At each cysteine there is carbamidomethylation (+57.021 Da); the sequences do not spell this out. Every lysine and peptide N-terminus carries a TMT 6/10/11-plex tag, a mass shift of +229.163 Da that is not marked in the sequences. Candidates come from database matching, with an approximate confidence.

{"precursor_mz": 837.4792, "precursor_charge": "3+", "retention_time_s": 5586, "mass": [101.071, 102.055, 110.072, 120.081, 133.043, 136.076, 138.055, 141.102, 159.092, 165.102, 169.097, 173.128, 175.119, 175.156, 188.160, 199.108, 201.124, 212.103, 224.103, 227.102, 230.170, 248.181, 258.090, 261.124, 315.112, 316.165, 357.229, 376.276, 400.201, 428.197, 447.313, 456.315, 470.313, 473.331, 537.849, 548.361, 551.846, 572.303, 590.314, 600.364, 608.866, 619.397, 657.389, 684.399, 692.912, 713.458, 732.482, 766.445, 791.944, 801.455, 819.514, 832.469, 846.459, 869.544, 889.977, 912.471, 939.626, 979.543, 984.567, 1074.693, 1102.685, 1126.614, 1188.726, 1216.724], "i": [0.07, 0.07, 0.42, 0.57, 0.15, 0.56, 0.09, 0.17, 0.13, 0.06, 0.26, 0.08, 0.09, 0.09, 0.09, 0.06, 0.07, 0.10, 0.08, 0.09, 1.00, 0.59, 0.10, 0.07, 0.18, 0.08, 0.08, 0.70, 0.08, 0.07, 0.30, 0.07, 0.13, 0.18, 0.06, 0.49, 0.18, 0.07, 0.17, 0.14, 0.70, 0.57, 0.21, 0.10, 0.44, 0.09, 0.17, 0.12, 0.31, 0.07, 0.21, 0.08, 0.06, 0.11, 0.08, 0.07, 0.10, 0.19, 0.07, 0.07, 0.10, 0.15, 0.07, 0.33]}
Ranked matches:
1. VRVELLYNPAFCSLATAK (0.99)
PTMs: only the fixed ones
Monoisotopic mass: 2509.4132 Da
Precursor error: +1.0 ppm
Explained intensity: 70%
Backbone bonds with an ion: 13 of 17
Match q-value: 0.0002
Source protein: Complement C3 (C3, Q2UVX4)
Taxon: Bos taurus
Precursor neutral mass: 2509.416 Da
Ion assignments:
ion	m/z
intact tag	230.170
b8(2+)	608.866
y1	376.276
y4	619.397
F immonium	120.081
Y immonium	136.076
y3	548.361
b10(2+)	692.912
b8	1216.724
y2	447.313
internal-PA	169.097
y6	819.514
b9(2+)	657.389
y7	979.543
b7(2+)	551.846
y5	732.482
internal-PA-CO	141.102
y8	1126.614
C(cam) immonium	133.043
b6(2+)	470.313
b11(2+)	766.445
internal-NP	212.103
b10-NH3(2+)	684.399
b7	1102.685
b6	939.626
b4	713.458
b13(2+)	889.977
internal-PAF	316.165
b4(2+)	357.229
internal-SL-CO	173.128
internal-SL	201.124
a8	1188.726
E immonium	102.055
a7	1074.693
b12(2+)	846.459

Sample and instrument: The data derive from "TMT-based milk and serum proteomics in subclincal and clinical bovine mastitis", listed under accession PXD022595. The sample was taken from Bos taurus. The protein sample was treated with trypsin for digestion. The instrument was Q Exactive.